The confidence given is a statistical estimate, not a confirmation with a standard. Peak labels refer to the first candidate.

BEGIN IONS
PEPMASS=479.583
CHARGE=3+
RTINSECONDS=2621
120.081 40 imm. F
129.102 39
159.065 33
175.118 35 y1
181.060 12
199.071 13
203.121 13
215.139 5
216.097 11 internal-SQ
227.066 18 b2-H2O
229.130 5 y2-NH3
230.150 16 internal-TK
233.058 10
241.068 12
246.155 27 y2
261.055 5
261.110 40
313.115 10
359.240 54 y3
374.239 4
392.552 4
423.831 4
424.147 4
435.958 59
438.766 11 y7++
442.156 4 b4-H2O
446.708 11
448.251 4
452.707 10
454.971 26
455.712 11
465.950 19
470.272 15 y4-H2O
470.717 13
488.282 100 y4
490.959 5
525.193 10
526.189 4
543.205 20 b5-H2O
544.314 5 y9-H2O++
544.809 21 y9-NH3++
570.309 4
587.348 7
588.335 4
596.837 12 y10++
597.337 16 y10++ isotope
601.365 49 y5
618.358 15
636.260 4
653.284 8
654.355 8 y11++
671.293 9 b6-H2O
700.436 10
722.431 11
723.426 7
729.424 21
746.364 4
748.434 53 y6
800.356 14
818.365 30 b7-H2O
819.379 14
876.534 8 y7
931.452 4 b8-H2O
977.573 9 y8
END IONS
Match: EDSQTKFLELAR
Estimated confidence: very high, 99%
Chemical formula: C62H101N17O22 | Source protein: Sorting nexin-31 (SNX31, Q8N9S9) | Protein positions: 253-264 | Species: Homo sapiens | Residues the ladder does not order: S3-Q4

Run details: Species of origin: Homo sapiens. The peptides come from proteins digested with trypsin. These are HCD spectra.